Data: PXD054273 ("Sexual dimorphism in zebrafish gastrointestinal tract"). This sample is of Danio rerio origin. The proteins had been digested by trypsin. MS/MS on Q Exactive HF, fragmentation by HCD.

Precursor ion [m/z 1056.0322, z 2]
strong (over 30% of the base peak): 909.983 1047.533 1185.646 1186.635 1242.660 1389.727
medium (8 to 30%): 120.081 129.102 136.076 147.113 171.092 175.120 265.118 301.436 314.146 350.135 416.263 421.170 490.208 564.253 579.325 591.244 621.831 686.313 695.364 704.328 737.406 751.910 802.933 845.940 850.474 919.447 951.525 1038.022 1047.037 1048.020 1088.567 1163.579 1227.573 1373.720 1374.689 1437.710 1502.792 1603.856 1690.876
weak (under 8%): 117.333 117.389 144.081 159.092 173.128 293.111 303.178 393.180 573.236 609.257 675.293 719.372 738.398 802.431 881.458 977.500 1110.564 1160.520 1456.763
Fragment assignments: 175.120 (y1 +R), 303.178 (y2 +Q), 416.263 (y3 +I), 579.325 (y4 +Y), 737.406 (y6 +SA), 850.474 (y7 +L), 951.525 (y8 +T), 1088.567 (y9 +H), 1185.646 (y10 +P), 1242.660 (y11 +G), 621.831 (y11++), 1389.727 (y12 +F), 695.364 (y12++), 1502.792 (y13 +I), 751.910 (y13++), 1603.856 (y14 +T), 802.431 (y14++), 1690.876 (y15 +S), 845.940 (y15++), 881.458 (y16++ +A), 909.983 (y17++ +G), 293.111 (b2 +YE), 350.135 (b3 +G), 421.170 (b4 +A), 609.257 (b6 +ST), 1160.520 (b11), 1374.689 (b13 +TL), 719.372 (y6-H2O), 591.244 (b6-H2O), 704.328 (b7-H2O), 265.118 (a2), 1047.037 (p-H2O++), 1047.533 (p-NH3++), 120.081 (F immonium), 136.076 (Y immonium), 802.933 (y14++ isotope)
Interpretation: YEGASTIFGPHTLSAYIQR [almost certain]
Monoisotopic mass: 2110.0484 Da | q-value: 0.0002 | Neutral mass: 2110.050 Da